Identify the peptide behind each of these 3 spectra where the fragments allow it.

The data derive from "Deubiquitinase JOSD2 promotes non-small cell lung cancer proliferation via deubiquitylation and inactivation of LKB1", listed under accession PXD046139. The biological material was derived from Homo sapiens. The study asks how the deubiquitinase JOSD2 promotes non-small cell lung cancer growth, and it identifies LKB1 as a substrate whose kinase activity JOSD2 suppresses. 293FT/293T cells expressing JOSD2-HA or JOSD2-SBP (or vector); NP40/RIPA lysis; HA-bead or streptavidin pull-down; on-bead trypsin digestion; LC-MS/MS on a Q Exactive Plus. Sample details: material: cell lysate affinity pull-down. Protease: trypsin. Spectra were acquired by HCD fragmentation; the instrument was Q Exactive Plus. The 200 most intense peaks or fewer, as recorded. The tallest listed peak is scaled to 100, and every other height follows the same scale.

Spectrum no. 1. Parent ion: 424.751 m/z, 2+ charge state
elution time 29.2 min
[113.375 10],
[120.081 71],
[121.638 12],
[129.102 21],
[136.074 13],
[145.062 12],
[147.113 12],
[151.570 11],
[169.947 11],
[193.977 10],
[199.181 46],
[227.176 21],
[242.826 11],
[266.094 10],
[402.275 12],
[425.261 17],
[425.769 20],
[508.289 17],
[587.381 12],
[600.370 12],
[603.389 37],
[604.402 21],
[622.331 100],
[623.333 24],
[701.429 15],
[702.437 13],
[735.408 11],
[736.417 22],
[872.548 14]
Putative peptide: not identified

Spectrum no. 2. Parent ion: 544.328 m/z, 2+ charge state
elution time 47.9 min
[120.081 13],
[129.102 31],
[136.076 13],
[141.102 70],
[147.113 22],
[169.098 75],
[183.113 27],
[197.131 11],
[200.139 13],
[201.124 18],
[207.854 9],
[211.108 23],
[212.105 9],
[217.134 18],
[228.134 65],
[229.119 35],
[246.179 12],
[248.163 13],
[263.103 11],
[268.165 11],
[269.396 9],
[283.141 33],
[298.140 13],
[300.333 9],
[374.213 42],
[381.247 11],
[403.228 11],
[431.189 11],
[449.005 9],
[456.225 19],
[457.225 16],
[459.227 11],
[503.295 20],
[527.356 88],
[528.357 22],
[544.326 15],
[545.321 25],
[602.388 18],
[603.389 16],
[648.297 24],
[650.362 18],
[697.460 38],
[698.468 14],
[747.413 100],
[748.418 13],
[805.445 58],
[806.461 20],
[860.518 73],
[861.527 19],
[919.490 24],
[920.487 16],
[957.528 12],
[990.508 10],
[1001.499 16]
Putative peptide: LNYGIPAIVK
Estimated confidence: 90%
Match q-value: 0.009
Annotation: 129.102 = y1-18, 136.076 = imm Y, 147.113 = y1, 200.139 = a2, 211.108 = b2-17, 228.134 = b2, 246.179 = y2, 268.165 = int. GIP, 381.247 = int. PAIV, 431.189 = b4-17, 527.356 = y5, 528.357 = y5 13C, 544.326 = prec^2, 697.460 = y7, 698.468 = y7 13C, 860.518 = y8, 861.527 = y8 13C, 957.528 = y9-17

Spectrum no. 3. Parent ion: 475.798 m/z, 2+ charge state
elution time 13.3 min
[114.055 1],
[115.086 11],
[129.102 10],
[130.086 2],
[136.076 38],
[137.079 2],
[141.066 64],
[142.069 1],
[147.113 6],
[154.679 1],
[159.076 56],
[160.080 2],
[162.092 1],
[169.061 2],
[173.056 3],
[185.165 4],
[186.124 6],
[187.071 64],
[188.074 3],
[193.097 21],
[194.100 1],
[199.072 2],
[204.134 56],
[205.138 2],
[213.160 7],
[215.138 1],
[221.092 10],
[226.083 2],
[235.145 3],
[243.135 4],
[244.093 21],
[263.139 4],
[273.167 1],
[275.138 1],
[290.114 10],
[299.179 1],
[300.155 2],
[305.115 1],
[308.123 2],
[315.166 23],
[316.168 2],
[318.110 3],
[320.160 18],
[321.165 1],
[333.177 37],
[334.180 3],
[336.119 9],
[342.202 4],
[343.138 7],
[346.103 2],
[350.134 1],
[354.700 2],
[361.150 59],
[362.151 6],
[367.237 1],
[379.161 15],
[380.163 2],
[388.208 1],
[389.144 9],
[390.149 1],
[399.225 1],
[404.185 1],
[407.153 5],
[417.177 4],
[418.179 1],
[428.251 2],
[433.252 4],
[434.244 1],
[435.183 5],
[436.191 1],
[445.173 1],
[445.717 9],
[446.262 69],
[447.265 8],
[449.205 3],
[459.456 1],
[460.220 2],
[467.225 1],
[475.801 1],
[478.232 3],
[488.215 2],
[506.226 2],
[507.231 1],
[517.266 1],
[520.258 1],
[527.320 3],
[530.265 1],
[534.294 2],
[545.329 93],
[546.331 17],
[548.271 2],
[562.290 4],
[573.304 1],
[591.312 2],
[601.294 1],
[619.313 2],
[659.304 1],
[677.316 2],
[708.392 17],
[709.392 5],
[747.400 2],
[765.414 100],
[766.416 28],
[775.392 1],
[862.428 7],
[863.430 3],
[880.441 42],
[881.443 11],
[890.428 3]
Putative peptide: unknown